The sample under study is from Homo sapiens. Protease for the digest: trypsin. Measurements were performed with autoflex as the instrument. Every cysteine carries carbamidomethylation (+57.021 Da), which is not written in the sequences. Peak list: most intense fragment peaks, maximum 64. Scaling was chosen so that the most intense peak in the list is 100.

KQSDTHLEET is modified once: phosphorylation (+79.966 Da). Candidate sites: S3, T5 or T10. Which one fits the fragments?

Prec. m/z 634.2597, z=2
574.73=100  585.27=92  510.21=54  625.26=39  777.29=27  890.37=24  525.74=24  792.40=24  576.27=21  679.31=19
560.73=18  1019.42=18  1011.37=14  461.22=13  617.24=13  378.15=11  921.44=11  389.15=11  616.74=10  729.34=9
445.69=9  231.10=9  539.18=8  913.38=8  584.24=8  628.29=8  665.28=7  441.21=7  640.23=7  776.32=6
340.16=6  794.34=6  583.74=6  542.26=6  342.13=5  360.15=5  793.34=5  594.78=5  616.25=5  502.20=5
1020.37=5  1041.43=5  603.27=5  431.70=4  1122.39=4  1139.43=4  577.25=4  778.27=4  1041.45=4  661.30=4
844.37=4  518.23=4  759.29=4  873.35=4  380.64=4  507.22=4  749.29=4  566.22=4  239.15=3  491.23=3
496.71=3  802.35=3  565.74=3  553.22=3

The modification is placed on S3, which gives KQS[Phospho]DTHLEET. The signal assigned to b(4) at 539.18, y(6) at 729.34 and y(7) at 844.37 is compatible with S3 and not with T5. Judged by b(8)(2+) at 510.21, b(9)(2+) at 574.73 and b(6) at 777.29, the fit is to S3 and not to T10.

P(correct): 0.99
Labelled peaks:
| m/z | ion |
|---|---|
| 231.10 | y(2)-H2O |
| 239.15 | b(2)-H2O |
| 340.16 | b(6)-H3PO4(2+) |
| 378.15 | y(3) |
| 380.64 | b(6)-NH3(2+) |
| 389.15 | b(6)(2+) |
| 441.21 | b(4)-H3PO4 |
| 445.69 | b(7)(2+) |
| 461.22 | b(8)-H3PO4(2+) |
| 491.23 | y(4) |
| 510.21 | b(8)(2+) |
| 525.74 | b(9)-H3PO4(2+) |
| 539.18 | b(4) |
| 542.26 | b(5)-H3PO4 |
| 566.22 | b(9)-NH3(2+) |
| 574.73 | b(9)(2+) |
| 585.27 | parent-H3PO4(2+) |
| 625.26 | parent-H2O(2+) |
| 628.29 | y(5) |
| 640.23 | b(5) |
| 679.31 | b(6)-H3PO4 |
| 729.34 | y(6) |
| 749.29 | a(6) |
| 759.29 | b(6)-H2O |
| 777.29 | b(6) |
| 792.40 | b(7)-H3PO4 |
| 844.37 | y(7) |
| 873.35 | b(7)-NH3 |
| 890.37 | b(7) |
| 913.38 | y(8)-H3PO4 |
| 921.44 | b(8)-H3PO4 |
| 1011.37 | y(8) |
| 1019.42 | b(8) |
| 1041.45 | y(9)-H3PO4 |
| 1122.39 | y(9)-NH3 |
| 1139.43 | y(9) |